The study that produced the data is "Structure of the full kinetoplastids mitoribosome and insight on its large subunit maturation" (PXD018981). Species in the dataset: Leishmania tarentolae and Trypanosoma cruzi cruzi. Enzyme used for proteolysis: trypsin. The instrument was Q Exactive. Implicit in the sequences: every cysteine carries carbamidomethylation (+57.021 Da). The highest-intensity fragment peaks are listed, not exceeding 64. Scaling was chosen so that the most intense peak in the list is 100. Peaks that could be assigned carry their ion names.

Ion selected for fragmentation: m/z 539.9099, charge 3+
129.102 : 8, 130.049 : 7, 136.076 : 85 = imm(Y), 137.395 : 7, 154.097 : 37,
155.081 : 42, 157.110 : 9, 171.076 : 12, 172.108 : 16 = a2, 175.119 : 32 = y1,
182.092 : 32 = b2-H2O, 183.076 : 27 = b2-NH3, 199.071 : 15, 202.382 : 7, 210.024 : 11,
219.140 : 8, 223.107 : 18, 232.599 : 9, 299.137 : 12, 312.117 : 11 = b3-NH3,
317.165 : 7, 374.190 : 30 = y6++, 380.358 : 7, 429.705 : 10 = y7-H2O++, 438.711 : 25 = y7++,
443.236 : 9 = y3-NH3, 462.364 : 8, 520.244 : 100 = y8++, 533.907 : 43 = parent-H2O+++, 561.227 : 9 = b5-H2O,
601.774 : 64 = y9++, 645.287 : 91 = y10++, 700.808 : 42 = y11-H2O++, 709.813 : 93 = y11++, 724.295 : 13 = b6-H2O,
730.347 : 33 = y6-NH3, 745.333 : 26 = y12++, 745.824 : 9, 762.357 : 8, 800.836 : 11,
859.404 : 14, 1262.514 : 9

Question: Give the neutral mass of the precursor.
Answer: The calculation (m/z − 1.00728) × 3 returns 1616.708 Da.

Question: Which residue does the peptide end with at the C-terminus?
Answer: Arginine, i.e. R.

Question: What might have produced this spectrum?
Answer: QAESYYESAERER
Confidence: firm, 99%

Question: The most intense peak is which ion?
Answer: The ion at m/z 520.244 is y8++, corresponding to the last 8 residues (YESAERER), charge 2+.

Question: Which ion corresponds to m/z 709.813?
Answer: Peak at m/z 709.813, assigned y11++: the last 11 residues (ESYYESAERER), charge 2+.